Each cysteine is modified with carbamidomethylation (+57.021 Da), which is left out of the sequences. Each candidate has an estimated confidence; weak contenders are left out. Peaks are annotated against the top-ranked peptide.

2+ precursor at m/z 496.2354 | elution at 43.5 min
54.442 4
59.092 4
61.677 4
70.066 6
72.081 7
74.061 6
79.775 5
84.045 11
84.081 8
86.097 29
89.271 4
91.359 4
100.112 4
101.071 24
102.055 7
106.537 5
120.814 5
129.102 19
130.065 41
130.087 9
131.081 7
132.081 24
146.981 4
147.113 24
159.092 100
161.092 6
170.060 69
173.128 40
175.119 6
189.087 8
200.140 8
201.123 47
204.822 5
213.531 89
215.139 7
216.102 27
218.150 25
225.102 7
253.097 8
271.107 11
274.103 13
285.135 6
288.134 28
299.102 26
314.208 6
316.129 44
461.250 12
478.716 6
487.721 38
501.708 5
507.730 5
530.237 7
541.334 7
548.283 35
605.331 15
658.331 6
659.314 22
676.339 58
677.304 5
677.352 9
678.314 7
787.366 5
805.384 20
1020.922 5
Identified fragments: 147.113 -> y1 +K, 218.150 -> y2 +A, 461.250 -> y4 +GW, 548.283 -> y5 +S, 676.339 -> y6 +Q, 805.384 -> y7 +E, 316.129 -> b2 +WE, 129.102 -> y1-H2O, 130.087 -> y1-NH3, 200.140 -> y2-H2O, 201.123 -> y2-NH3, 658.331 -> y6-H2O, 659.314 -> y6-NH3, 787.366 -> y7-H2O, 288.134 -> a2, 487.721 -> parent-NH3^2+, 84.045 -> imm E-H2O, 84.081 -> imm K-NH3, 101.071 -> imm Q, 102.055 -> imm E, 159.092 -> imm W
ID: WEQSGWAK
Posterior probability: 99%
Modifications: none
Precursor mass error: +0.3 ppm
Bonds covered: 6 of 7
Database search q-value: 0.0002
Species: Cryptococcus neoformans
Observed mass: 990.456 Da

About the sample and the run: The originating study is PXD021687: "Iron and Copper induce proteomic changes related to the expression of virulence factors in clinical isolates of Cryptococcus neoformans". Species sampled: Cryptococcus neoformans VNI. The sample: strain: clinical isolate 2807 (VNI); material: cytoplasmic protein extract of yeast cells; medium: minimal medium. The protease used was trypsin. Instrument = Q Exactive HF.